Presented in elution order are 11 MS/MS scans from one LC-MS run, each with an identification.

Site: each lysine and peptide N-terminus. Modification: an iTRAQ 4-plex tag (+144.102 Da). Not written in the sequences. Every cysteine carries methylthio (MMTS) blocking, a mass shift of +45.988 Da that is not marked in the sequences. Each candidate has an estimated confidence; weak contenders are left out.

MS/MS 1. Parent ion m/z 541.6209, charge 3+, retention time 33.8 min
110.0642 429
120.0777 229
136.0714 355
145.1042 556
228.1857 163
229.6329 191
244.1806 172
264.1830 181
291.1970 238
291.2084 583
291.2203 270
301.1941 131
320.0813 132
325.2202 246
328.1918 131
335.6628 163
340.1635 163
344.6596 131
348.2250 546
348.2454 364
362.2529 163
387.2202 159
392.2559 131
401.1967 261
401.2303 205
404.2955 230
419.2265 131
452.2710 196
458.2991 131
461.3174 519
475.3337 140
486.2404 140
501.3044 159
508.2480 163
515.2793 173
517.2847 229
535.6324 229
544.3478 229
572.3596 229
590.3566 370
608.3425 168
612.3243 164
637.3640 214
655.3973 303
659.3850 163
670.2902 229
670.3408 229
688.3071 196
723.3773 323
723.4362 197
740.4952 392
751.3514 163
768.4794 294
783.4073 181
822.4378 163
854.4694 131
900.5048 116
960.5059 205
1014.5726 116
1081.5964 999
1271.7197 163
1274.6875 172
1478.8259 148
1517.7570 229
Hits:
#1 FGHDSLVDGM(ox)LK (0.90)
PTMs: oxidation on M10
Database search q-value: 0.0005
Fragment assignments:
immonium F 120.0777
a1 264.1830
y1 291.2084
b5²⁺ 344.6596
b6²⁺ 401.1967
y2 404.2955
b8²⁺ 508.2480
y4 608.3425
b5-H2O 670.2902
b5 688.3071
y5 723.3773
y6 822.4378

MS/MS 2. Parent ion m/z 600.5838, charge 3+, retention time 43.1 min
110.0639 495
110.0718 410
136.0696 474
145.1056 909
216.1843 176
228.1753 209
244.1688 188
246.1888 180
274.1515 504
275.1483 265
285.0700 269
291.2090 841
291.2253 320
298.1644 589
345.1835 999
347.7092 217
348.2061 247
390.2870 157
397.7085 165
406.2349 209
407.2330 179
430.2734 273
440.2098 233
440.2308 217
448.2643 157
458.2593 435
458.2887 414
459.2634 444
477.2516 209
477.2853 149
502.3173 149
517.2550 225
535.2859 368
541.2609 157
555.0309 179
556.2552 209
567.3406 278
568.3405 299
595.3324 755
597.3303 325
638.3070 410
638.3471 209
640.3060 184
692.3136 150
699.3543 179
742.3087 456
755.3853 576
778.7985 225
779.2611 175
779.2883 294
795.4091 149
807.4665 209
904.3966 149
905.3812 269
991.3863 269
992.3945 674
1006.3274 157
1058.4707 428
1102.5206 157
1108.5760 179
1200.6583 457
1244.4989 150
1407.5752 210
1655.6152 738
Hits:
#1 VCYADCDRPTCK (0.90)
PTMs: only the fixed ones
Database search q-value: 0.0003
Fragment assignments:
a1 216.1843
y5²⁺ 397.7085
y2 440.2098
y3 541.2609
y4 638.3070
b5 742.3087
y11²⁺ 778.7985
b7 1006.3274
y9 1244.4989
y10 1407.5752

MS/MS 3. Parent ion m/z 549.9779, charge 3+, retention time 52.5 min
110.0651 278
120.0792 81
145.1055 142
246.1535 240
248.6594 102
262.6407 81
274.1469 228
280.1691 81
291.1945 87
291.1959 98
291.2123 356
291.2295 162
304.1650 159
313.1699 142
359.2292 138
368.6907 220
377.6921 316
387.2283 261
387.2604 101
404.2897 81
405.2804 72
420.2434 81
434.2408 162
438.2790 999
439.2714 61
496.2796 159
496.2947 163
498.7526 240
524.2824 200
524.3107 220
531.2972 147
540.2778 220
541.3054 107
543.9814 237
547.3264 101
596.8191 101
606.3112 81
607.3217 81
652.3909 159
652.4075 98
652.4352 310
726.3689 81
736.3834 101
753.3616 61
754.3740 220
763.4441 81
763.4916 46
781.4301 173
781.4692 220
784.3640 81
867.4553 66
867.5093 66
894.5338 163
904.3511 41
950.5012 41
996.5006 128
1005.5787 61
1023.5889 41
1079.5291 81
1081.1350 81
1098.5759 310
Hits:
#1 ELHTEIETIFK (0.99)
PTMs: only the fixed ones
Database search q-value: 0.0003
Fragment assignments:
immonium F 120.0792
a1 246.1535
b1 274.1469
y1 291.2123
b4-H2O²⁺ 304.1650
b4²⁺ 313.1699
b5-H2O²⁺ 368.6907
b5²⁺ 377.6921
b2 387.2283
b6²⁺ 434.2408
y2 438.2790
a3 496.2947
b7²⁺ 498.7526
b3 524.2824
b8-H2O²⁺ 540.2778
precursor-H2O³⁺ 543.9814
b9-H2O²⁺ 596.8191
b4-H2O 607.3217
y4 652.4075
b5 754.3740
y5-H2O 763.4441
b6 867.4553
y6 894.5338
b7 996.5006
y7-H2O 1005.5787
y7 1023.5889
b8-H2O 1079.5291

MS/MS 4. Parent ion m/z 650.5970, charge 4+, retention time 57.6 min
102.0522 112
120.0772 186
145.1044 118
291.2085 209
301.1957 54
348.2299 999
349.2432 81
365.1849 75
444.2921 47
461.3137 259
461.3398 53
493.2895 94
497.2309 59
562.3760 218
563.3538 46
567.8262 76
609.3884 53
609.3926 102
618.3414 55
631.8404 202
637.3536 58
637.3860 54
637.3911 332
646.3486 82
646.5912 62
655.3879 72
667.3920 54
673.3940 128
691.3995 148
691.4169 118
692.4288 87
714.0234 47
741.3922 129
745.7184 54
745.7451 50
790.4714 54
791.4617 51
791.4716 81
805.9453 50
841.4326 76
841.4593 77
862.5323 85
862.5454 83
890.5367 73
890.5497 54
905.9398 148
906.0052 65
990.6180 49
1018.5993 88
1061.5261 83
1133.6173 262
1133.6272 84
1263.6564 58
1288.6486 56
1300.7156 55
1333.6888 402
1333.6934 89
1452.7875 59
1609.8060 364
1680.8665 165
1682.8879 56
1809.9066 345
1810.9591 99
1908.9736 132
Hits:
#1 GYKPGVQDEAFEAEVETLGK (0.99)
PTMs: only the fixed ones
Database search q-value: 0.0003
Fragment assignments:
y2 348.2299
y3-NH3 444.2921
y3 461.3137
y4 562.3760
a3 609.3926
b9²⁺ 631.8404
b3 637.3911
precursor-NH3⁴⁺ 646.3486
y5-H2O 673.3940
y5 691.4169
y18³⁺ 745.7184
y6 790.4714
b5 791.4617
b6 890.5367
b7 1018.5993
b17-NH3²⁺ 1061.5261
b8 1133.6173
b10 1333.6934
b12 1609.8060
b13 1680.8665
b14 1809.9066
b15 1908.9736

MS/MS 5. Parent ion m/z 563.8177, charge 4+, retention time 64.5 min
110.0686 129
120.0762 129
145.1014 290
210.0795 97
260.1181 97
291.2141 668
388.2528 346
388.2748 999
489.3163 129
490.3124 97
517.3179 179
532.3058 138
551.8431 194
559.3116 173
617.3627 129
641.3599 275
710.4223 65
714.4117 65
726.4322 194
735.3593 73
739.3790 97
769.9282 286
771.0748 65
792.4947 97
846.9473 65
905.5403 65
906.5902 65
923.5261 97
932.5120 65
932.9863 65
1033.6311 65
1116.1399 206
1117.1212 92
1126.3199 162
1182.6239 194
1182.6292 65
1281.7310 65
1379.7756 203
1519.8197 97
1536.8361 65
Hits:
#1 DKFLLQCVVASPGATPK (0.99)
PTMs: only the fixed ones
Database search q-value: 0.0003
Fragment assignments:
y1 291.2141
y2 388.2748
y3 489.3163
b6²⁺ 517.3179
precursor-H2O⁴⁺ 559.3116
y5 617.3627
b8²⁺ 641.3599
b11²⁺ 769.9282
b4 792.4947
b13²⁺ 846.9473
b15²⁺ 932.9863
b6 1033.6311
b7 1182.6239

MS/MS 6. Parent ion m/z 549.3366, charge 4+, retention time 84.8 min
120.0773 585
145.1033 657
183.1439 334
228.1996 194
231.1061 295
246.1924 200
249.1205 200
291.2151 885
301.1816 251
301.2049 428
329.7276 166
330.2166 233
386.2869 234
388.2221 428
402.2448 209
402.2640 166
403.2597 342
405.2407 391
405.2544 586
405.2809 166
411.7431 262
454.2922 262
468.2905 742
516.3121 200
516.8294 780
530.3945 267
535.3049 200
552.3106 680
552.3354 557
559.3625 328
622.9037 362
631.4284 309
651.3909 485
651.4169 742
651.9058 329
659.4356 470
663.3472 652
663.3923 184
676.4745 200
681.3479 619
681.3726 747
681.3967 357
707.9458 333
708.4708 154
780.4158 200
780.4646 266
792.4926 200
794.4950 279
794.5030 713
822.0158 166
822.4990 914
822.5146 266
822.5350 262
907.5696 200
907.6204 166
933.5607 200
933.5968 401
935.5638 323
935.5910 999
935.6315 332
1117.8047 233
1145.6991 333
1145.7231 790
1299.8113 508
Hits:
#1 IKEYLPIVGLVEFNK (0.99)
PTMs: only the fixed ones
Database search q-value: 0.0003
Fragment assignments:
y1 291.2151
b3²⁺ 330.2166
y2 405.2544
b5²⁺ 468.2905
y8-H2O²⁺ 516.3121
b6²⁺ 516.8294
b2 530.3945
y3-NH3 535.3049
y3 552.3354
b8²⁺ 622.9037
a3 631.4284
b9²⁺ 651.4169
b3 659.4356
y4-H2O 663.3472
y4 681.3726
b10²⁺ 707.9458
a4 794.5030
b12²⁺ 822.0158
b4 822.4990
b12²⁺ iso1 822.5146
b5 935.5910
b7 1145.7231

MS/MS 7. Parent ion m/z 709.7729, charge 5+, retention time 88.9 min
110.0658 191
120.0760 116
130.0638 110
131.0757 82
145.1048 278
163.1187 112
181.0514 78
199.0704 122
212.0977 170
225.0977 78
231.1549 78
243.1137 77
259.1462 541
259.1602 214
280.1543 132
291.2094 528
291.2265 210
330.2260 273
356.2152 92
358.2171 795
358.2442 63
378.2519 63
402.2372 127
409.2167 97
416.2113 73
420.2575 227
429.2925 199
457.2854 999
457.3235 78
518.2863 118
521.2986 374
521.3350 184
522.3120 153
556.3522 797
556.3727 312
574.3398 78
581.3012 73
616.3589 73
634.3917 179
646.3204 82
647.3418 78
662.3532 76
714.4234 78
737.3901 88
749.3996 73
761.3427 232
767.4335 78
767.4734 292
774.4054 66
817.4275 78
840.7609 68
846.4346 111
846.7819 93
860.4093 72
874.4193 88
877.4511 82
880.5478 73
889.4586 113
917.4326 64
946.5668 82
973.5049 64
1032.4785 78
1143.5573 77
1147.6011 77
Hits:
#1 NVVVPNLESAIDEEKDVTHSALM(ox)DLTEK (0.90)
PTMs: oxidation on M23
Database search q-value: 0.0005
Fragment assignments:
HS internal 225.0977
a1 231.1549
b1 259.1462
y1 291.2094
a2 330.2260
b2 358.2171
y2-H2O 402.2372
HSAL internal 409.2167
y2 420.2575
a3 429.2925
b3 457.2854
y3 521.2986
b4 556.3522
y4 634.3917
y5 749.3996
b6 767.4335
b7 880.5478

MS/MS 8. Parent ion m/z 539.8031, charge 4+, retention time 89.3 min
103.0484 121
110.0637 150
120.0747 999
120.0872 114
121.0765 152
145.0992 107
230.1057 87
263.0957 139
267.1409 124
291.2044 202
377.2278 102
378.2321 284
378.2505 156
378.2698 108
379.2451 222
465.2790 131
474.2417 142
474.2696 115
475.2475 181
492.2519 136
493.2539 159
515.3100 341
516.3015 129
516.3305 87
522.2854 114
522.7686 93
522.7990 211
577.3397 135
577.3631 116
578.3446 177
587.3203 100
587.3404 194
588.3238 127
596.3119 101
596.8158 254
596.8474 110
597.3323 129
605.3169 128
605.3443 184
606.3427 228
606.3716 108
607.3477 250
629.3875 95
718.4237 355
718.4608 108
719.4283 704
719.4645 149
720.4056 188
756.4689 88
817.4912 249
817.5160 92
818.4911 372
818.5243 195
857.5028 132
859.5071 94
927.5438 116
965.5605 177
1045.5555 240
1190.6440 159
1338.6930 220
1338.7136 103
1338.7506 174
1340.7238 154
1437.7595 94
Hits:
#1 IGFRTVEDLTSSLSGASK (0.90)
PTMs: only the fixed ones
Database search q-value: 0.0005
Fragment assignments:
y2 378.2505
b7-H2O²⁺ 465.2790
b7²⁺ 474.2696
b8-H2O²⁺ 522.7686
b9²⁺ 588.3238
y11-H2O²⁺ 596.3119
y11-NH3²⁺ 596.8158
y11²⁺ 605.3169
b5 719.4283
b6 818.4911
b8-NH3 1045.5555
y12 1338.6930
y13 1437.7595

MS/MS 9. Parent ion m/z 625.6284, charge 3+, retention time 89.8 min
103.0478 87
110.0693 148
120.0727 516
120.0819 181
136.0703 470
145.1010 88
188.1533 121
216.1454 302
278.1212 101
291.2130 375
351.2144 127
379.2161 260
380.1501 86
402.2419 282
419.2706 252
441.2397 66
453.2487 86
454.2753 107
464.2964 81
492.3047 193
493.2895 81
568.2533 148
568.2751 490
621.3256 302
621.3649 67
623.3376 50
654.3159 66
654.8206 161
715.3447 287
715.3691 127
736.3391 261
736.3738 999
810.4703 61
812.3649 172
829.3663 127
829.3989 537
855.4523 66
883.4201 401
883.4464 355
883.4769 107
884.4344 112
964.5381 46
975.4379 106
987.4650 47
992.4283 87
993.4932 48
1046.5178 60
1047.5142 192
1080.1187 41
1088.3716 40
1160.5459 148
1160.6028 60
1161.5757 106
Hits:
#1 AYLEDFYNFCQK (0.99)
PTMs: only the fixed ones
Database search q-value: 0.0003
Fragment assignments:
immonium F 120.0819
a1 188.1533
b1 216.1454
y1 291.2130
a2 351.2144
b2 379.2161
y2-NH3 402.2419
y2 419.2706
a3 464.2964
y3 568.2751
b4 621.3256
y4 715.3447
b5 736.3738
y5-NH3 812.3649
y5 829.3663
b6 883.4201
y6-NH3 975.4379
y6 992.4283
b8 1160.5459

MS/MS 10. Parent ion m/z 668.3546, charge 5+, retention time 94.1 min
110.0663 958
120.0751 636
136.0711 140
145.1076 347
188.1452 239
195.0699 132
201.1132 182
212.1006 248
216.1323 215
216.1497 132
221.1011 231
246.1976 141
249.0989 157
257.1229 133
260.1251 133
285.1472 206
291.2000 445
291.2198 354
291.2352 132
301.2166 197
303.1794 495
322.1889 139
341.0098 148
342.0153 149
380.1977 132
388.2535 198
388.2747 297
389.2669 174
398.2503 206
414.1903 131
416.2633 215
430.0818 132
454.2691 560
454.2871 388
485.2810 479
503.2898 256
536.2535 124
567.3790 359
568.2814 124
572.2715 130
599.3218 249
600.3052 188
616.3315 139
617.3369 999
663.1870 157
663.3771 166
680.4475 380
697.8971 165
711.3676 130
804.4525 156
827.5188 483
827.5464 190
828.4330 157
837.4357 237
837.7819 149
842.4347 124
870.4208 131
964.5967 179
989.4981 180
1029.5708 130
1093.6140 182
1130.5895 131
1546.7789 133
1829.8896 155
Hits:
#1 ASISNPNPSDRPETSFVTSLEHFLIYK (0.90)
PTMs: only the fixed ones
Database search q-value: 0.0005
Fragment assignments:
b1 216.1497
y1 291.2198
b2 303.1794
a3 388.2747
b3-H2O 398.2503
b3 416.2633
y2 454.2871
b4-H2O 485.2810
b4 503.2898
b5-H2O 599.3218
b5-NH3 600.3052
b5 617.3369
y4 680.4475
y10²⁺ 697.8971
y5 827.5188
b7 828.4330
y20³⁺ 837.4357
y7 1093.6140

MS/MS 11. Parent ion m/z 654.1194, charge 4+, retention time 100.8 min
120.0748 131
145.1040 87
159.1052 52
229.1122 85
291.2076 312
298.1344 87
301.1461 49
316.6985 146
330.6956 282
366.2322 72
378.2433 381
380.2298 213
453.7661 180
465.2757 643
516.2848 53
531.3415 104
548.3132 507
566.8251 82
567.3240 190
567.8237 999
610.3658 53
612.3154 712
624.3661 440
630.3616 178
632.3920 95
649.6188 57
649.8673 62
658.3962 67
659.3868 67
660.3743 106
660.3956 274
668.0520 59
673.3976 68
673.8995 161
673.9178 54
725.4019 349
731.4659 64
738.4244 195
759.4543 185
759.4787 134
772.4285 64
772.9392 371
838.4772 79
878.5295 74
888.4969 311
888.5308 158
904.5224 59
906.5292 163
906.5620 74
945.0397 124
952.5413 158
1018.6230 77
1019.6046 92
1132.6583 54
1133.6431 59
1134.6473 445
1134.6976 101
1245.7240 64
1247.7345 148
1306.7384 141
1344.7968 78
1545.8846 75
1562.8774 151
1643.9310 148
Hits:
#1 KNEVFLDIVESVNLLM(ox)SSK (0.99)
PTMs: oxidation on M16
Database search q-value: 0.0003
Fragment assignments:
b3²⁺ 330.6956
y2 378.2433
b4²⁺ 380.2298
b5²⁺ 453.7661
y3 465.2757
b2 531.3415
y4-CH4SO 548.3132
b7²⁺ 567.8237
y4 612.3154
b8²⁺ 624.3661
a3 632.3920
precursor-H2O⁴⁺ 649.6188
precursor-NH3⁴⁺ 649.8673
b3 660.3956
b9²⁺ 673.8995
y5 725.4019
a4 731.4659
b10²⁺ 738.4244
b4 759.4543
b11-H2O²⁺ 772.9392
y6 838.4772
a5 878.5295
b13²⁺ 888.4969
b5-H2O 888.5308
b5 906.5292
b14²⁺ 945.0397
y7 952.5413
b6 1019.6046
b7 1134.6473
b8 1247.7345
b11 1562.8774
b12-H2O 1643.9310

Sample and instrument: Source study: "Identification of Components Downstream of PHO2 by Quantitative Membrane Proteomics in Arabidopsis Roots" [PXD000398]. Sample from Arabidopsis thaliana. The study searched for proteins downstream of the ubiquitin-conjugating enzyme PHO2 in Arabidopsis roots. It used iTRAQ-labelled quantitative membrane proteomics, comparing wild type and the pho2 mutant under two phosphate growth conditions, with SCX-fractionated replicate sets. Sample details: material: root; fraction: SCX fraction 48. Proteolytic enzyme: trypsin. Recorded on TripleTOF 5600.